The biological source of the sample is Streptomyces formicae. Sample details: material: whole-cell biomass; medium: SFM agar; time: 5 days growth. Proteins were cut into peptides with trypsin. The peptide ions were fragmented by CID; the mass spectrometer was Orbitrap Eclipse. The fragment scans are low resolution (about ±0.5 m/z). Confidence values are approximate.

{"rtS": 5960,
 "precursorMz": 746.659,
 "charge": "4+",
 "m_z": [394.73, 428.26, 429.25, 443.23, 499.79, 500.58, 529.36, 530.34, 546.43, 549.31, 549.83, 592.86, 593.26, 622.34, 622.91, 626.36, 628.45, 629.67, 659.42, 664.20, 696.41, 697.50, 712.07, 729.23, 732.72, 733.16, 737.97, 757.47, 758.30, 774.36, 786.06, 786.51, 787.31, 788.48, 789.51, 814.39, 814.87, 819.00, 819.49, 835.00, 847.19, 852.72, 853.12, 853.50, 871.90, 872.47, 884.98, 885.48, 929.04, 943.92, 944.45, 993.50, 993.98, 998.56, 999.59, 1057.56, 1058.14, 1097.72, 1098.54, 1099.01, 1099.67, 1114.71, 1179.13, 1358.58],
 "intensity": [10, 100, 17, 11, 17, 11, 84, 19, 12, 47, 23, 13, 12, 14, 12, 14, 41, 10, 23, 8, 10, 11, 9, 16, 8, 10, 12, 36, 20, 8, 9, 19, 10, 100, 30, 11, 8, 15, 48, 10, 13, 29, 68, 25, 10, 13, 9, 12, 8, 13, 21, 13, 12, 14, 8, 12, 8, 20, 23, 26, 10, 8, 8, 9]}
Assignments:
ion	m/z
y4	428.26
y4 isotope	429.25
y5	529.36
y5 isotope	530.34
b2	546.43
b7++	549.31
y6	628.45
b3	659.42
y7	757.47
y7 isotope	758.30
b4	788.48
b4 isotope	789.51
b13++	872.47
b5	885.48
y17++	943.92
y18++ or b15++	993.50
b6	998.56
y9	999.59
b16++	1057.56
b7	1097.72
y20++	1098.54
Proposed peptide: (tmtpro)-QLLEPLVSSQDLDLEEIEVTPVGR 90%
Mods: a TMTpro tag on the N-terminus | Molecular formula: C125[13C]7H220N30[15N]2O45 | Matched intensity: 51% | Bonds covered: 13 of 23 | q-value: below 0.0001 | Source protein: Ribosome maturation factor RimP (rimP, A0A291QH75) | Location: 11-34 | Measured neutral mass: 2982.607 Da | Residues whose order the peaks leave open: Q1-L2, S8-D13, L14-E15, P21-R24